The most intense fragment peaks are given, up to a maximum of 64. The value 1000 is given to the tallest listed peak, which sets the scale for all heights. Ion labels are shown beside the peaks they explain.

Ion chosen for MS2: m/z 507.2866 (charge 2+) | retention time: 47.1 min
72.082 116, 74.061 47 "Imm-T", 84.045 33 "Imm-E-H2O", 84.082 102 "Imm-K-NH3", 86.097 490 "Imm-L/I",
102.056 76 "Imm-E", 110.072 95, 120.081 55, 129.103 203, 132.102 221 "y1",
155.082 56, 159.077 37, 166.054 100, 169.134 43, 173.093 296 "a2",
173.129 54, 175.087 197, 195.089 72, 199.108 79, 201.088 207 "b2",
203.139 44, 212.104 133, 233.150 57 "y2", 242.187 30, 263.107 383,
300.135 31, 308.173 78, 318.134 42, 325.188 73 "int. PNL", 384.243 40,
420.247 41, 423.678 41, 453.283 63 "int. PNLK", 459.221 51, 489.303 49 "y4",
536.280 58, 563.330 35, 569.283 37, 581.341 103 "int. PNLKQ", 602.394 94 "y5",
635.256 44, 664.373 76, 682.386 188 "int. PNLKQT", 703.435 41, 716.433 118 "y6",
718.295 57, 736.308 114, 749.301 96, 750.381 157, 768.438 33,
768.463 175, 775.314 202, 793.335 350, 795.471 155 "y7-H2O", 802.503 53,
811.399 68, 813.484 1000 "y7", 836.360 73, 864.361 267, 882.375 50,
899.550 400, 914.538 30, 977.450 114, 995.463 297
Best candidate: AEPNLKQTI
Assignment confidence: very high
Mods: none; Molecular formula: C44H76N12O15; Calculated monoisotopic mass: 1012.5553 Da; Precursor mass error: +3.3 ppm; Intensity explained: 41%; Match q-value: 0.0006; From protein: Biorientation of chromosomes in cell division protein 1-like 1 (BOD1L1, Q8NFC6); Protein's organism: Homo sapiens; Measured neutral mass: 1012.559 Da; Order not fixed by the main ion series: A1-E2, K6-Q7

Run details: The origin of the sample is Homo sapiens. Sample details: extract: MHC class I immunoprecipitated peptides. The peptides were analyzed without enzymatic digestion. Instrument used: orbitrap.